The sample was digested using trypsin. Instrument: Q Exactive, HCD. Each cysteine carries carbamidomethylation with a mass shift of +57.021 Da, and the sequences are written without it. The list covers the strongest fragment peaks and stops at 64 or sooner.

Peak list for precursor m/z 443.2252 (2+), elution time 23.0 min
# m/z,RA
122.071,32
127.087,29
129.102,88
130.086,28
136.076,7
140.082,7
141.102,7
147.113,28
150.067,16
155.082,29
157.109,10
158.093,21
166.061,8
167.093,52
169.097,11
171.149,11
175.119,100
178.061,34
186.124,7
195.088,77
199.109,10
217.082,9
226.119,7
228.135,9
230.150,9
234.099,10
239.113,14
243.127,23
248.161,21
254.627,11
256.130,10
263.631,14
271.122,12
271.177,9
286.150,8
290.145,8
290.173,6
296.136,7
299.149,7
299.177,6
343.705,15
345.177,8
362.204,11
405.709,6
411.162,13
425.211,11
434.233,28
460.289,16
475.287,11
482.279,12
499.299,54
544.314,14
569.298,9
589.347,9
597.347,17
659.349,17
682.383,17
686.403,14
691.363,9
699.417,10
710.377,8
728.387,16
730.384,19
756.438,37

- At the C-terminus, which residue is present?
  Lysine, K.

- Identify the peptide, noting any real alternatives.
  GHTDLNTK
Reliability: secure, 99%

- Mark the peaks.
  129.102  y1-H2O+
195.088  b2+
167.093  a2+
130.086  y1-NH3+
147.113  y1+
248.161  y2+
411.162  b4+
362.204  y3+
475.287  y4+
691.363  y6+
230.150  y2-H2O+
345.177  y3-NH3+
296.136  b3+
405.709  y7-H2O++

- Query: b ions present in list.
  b2, b3 and b4.

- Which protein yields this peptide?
  Inosine-5'-monophosphate dehydrogenase (guaB, Q73JB0), residues 155 to 162.

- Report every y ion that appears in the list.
  y1, y2, y3, y4 and y6.